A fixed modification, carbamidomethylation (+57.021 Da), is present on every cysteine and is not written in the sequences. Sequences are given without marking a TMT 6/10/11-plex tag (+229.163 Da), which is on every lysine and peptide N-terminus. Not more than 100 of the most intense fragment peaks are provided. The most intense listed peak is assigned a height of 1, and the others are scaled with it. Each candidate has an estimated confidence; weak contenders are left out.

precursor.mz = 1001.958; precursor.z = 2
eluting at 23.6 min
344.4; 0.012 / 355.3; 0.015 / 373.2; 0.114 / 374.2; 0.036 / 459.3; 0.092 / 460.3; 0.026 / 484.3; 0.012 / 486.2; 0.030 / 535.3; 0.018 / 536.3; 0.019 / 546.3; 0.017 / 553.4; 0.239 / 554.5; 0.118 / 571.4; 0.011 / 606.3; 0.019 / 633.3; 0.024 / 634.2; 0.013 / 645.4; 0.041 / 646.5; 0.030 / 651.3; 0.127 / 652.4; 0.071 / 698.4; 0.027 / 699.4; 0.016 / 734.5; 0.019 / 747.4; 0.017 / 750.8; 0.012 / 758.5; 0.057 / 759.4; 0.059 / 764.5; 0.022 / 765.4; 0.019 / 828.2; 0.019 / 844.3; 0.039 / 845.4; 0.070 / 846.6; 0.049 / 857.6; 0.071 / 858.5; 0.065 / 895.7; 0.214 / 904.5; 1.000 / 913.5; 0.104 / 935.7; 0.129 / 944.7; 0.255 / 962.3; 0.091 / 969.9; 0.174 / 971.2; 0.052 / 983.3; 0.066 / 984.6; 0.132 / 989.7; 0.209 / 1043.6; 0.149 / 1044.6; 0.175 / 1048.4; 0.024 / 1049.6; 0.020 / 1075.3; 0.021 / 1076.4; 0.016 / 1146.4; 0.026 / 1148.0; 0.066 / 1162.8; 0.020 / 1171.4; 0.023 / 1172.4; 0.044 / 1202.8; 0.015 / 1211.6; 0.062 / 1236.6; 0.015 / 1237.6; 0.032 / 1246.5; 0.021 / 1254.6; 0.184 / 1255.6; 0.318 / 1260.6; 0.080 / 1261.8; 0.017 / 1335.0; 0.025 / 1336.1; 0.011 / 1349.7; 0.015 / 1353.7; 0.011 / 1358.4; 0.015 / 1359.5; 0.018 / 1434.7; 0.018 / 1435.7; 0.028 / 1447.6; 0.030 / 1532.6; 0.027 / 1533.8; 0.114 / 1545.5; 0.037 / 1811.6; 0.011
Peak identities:
ion	m/z
y3	373.2
y5	651.3
y8	1075.3
y9	1146.4
b2	459.3
b3	546.3
b4	645.4
b5	758.5
b6	857.6
b8	1043.6
y5-H3PO4	553.4
y5-H2O	633.3
y9-H3PO4	1048.4
y11-H3PO4	1260.6
b10-H3PO4	1254.6
b12-H3PO4	1532.6
y3 isotope	374.2
b2 isotope	460.3
y5-H3PO4 isotope	554.5
y5 isotope	652.4
y9-H3PO4 isotope	1049.6
y8 isotope	1076.4
y11-H3PO4 isotope	1261.8
ID: NDSVIVADQT(ph)PT(ph)PTR (0.95)
Cleavages seen: 9 of 14 | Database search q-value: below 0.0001 | Protein: Cyclic AMP-dependent transcription factor ATF-2 (ATF2, P15336) | Taxon: Homo sapiens

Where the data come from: Organism: Homo sapiens. Conditions of this sample: strain: ALL-5 primary acute lymphoblastic leukemia cells; material: cells (G1 phase, elutriated); health: acute lymphoblastic leukemia; medium: Iscove's Modified Dulbecco's Medium with supplements; extract: phosphopeptide enriched (TiO2 and Fe-NTA). The digestion used trypsin. Instrument = Orbitrap Fusion Lumos. The fragment scans are low resolution (about ±0.5 m/z).